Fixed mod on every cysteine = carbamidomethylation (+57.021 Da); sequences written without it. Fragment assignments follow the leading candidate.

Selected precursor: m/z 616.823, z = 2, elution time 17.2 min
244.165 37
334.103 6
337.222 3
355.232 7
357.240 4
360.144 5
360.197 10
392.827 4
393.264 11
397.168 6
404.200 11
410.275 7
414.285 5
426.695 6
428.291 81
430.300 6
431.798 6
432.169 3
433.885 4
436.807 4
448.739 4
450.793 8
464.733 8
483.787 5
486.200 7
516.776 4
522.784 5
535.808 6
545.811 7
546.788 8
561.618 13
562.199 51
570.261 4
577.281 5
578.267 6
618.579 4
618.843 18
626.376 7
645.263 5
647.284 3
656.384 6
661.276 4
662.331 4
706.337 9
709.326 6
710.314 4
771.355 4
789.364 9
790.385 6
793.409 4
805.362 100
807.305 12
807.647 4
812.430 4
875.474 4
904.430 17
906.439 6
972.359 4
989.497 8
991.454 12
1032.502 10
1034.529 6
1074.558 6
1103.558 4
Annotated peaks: {"244.165": "y2", "805.362": "y7", "904.430": "y8", "1032.502": "y9", "428.291": "b4", "656.384": "b6", "989.497": "b9", "410.275": "b4-H2O", "360.144": "int PMM", "562.199": "int PMMSD"}
Possible sequences:
1) TVKVPMMSDPK	99%
Chemical formula: C53H93N13O16S2
Calculated mass: 1231.6305 Da
Matched intensity: 49%
Bonds covered: 5 of 10
Measured neutral mass: 1231.631 Da

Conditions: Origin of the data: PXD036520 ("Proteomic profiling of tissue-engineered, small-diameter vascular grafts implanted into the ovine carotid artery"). The sample is from Ovis aries. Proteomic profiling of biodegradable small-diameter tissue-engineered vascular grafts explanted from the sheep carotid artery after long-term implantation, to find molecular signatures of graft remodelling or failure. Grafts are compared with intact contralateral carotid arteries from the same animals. Protease for the digest: trypsin. Acquisition was done on timsTOF Pro.